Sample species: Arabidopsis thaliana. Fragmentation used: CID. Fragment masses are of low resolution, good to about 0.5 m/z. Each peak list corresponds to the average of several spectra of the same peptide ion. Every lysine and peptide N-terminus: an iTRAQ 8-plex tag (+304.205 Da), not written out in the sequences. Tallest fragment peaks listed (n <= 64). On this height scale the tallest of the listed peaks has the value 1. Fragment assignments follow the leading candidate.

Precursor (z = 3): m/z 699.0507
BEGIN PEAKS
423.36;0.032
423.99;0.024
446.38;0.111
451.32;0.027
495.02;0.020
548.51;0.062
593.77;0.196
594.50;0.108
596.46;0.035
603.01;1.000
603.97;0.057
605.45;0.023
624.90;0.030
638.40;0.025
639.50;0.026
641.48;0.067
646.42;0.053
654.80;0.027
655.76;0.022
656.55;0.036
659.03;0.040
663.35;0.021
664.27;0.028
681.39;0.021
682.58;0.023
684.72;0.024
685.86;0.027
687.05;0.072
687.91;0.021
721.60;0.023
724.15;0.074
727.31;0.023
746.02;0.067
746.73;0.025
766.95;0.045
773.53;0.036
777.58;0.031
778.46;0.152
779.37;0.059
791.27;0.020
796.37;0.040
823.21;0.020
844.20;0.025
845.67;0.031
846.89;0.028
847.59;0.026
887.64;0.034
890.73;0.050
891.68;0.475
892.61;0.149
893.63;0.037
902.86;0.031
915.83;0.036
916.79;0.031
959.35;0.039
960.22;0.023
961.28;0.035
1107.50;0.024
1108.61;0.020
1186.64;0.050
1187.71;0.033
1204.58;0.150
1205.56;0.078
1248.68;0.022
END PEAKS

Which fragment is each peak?
y3+ = 451.32, y6+ = 796.37, y9+ = 1107.50, y10+ = 1204.58, y10++ = 603.01, b4+ = 721.60, b5+ = 778.46, b6+ = 891.68, b3-H2O+ = 646.42, b6++ or y7-H2O++ = 446.38, b9++ or y10-H2O++ = 593.77, b6+ 13C = 892.61, y9+ 13C = 1108.61, y10+ 13C = 1205.56

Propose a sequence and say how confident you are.
1. IFVGGLPPTLTDEEFR (98%)